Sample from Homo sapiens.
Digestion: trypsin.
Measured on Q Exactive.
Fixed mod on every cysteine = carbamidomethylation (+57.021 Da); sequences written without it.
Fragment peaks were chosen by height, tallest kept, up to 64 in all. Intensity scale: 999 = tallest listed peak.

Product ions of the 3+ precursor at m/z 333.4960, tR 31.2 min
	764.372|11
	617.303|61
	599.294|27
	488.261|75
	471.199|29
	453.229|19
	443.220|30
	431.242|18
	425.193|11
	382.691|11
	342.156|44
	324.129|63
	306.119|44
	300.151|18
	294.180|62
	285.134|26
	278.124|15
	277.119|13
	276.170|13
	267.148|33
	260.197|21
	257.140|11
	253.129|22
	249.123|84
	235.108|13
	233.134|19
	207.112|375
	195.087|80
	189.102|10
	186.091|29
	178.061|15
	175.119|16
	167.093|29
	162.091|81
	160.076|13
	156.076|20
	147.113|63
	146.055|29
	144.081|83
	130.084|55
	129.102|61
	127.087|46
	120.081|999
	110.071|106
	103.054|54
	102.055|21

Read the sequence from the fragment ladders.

The precursor has m/z 333.4960 and charge 3+, which gives a neutral mass of 997.466 Da.

For the y series, read from the C-terminus and start from water plus a proton (19.018):
y1 147.113: +128.095 = K
y2 294.180: +147.067 = F
y3 431.242: +137.062 = H
y4 488.261: +57.019 = G
y5 617.303: +129.042 = E
y6 764.372: +147.069 = F
Last y ion to MH+: 234.10 = maybe A + Y, or F + S, or H + P; order not shown

From these steps alone: [gap 234.10]FEGHFK.

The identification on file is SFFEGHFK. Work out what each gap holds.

SF weighs 234.100, for the gap of 234.10.
Calculated mass 997.466 Da; observed 997.466 Da.

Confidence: confident
Labelled peaks:
147.113 y1 +K
294.180 y2 +F
431.242 y3 +H
488.261 y4 +G
617.303 y5 +E
764.372 y6 +F
382.691 y6^2
235.108 b2 +SF
129.102 y1-18
130.084 y1-17
276.170 y2-18
599.294 y5-18
300.151 y5-18^2
207.112 a2
167.093 int GH-28
195.087 int GH
249.123 int FE-28
257.140 int HF-28
277.119 int FE
285.134 int HF
306.119 int EGH-18
324.129 int EGH
342.156 int GHF
471.199 int FEGH
102.055 imm. E
110.071 imm. H
120.081 imm. F